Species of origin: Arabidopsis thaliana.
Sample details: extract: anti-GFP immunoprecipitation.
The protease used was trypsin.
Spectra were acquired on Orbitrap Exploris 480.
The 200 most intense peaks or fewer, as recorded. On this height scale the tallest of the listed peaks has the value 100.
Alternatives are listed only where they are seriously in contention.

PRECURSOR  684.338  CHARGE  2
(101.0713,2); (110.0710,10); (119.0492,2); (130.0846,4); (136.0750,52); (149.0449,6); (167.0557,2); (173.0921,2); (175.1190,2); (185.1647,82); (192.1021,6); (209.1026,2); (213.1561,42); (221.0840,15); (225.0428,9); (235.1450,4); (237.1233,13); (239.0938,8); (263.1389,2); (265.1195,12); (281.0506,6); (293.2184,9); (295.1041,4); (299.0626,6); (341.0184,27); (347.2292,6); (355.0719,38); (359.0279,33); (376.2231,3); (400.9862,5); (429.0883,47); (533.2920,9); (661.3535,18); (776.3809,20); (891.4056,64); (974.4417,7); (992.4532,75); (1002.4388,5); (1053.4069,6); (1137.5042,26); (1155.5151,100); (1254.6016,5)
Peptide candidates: {"LVYTN[Deamidated]DQGETVK": 0.99}
PTMs: deamidation on N5
Calculated monoisotopic mass: 1366.6616 Da
Bond coverage: 7 of 11
Peaks accounted for: {"101.0713": "immonium Q", "130.0846": "y1-NH3", "136.0750": "immonium Y", "185.1647": "a2", "235.1450": "internal-VY-CO", "237.1233": "internal-YT-CO", "263.1389": "internal-VY", "265.1195": "internal-YT", "347.2292": "y3", "376.2231": "b3", "533.2920": "y5", "661.3535": "y6", "776.3809": "y7", "891.4056": "y8", "974.4417": "y9-H2O", "992.4532": "y9", "1137.5042": "y10-H2O", "1155.5151": "y10"}